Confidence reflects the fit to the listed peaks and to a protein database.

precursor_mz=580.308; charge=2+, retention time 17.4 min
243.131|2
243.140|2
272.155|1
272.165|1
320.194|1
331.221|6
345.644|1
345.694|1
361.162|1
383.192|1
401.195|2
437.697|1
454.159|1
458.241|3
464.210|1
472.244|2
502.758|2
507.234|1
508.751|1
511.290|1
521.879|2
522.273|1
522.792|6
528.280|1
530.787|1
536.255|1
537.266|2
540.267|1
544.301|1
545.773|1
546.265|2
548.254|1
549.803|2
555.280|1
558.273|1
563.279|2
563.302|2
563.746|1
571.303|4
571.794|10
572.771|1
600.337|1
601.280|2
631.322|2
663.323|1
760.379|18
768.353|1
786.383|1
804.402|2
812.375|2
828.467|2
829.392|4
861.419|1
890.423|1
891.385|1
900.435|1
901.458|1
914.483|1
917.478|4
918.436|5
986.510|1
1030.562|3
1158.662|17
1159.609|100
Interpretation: DLKDEIDRR
ID confidence: 90%
Also possible: none close
Molecular formula: C47H82N16O18 | Monoisotopic mass: 1158.5993 Da | Intensity explained: 53% | Cleavages seen: 4 of 8 | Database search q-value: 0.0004 | Source protein: Peptide chain release factor 2 (prfB, Q57DJ3) | Residues: 49-57 | Taxon: Brucella abortus | Neutral mass: 1158.601 Da
Matched peaks: {"y2": 331.221, "y8++": 522.792, "b4": 472.244, "b5": 601.280, "b7": 829.392, "b7-NH3": 812.375, "prec-H2O++": 571.303, "prec-NH3++": 571.794, "prec": 1159.609}

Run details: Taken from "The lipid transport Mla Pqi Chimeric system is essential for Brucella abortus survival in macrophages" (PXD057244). Sample from Brucella abortus. Cells lysed with DDM buffer and sonicated; avidin blocking; MpcA-StrepTag affinity purification on MagStrep XT beads; FASP tryptic digestion; LC-MS/MS on a timsTOF Pro. The sample was digested using trypsin. The instrument used was timsTOF Pro.